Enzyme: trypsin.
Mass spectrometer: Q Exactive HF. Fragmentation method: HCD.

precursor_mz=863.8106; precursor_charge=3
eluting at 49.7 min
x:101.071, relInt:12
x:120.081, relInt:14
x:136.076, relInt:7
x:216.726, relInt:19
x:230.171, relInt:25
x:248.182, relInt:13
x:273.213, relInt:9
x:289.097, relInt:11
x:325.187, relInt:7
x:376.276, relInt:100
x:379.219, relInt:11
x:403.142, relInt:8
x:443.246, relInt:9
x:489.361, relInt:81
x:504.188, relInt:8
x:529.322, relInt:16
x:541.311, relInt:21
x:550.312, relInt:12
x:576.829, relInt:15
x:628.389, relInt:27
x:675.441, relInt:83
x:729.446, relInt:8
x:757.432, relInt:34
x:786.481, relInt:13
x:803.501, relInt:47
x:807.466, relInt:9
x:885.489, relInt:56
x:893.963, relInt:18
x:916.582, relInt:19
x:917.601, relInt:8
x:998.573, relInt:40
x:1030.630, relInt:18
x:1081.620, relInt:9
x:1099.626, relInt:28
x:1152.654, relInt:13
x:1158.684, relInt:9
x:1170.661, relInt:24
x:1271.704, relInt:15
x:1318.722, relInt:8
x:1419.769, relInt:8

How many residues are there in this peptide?
Its length is 18 residues.

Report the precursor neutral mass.
Computed: 2588.410 Da. Method: (m/z − 1.00728) × 3.

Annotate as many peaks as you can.
376.276: y1
489.361: y2
675.441: y3
803.501: y4
916.582: y5
1030.630: y6
1158.684: y7
1318.722: y8
1419.769: y9
529.322: b3
628.389: b4
757.432: b5
885.489: b6
998.573: b7
1099.626: b8
1170.661: b9
1271.704: b10
786.481: y4-NH3
1081.620: b8-H2O
1152.654: b9-H2O
289.097: internal-C[Carbamidomethyl]Q
403.142: internal-C[Carbamidomethyl]QN
504.188: internal-TC[Carbamidomethyl]QN
101.071: Q immonium
230.171: cleaved tag

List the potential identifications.
1. [TMT6plex]-GLEVEQLTATC[Carbamidomethyl]QNLQWLK[TMT6plex], 99%

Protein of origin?
RCG51764, isoform CRA_e (rCG_51764, A6K3C3), residues 707 to 724; the same sequence is also encoded elsewhere (other genes: 1).

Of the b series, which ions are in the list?
b3, b4, b5, b6, b7, b8, b9 and b10.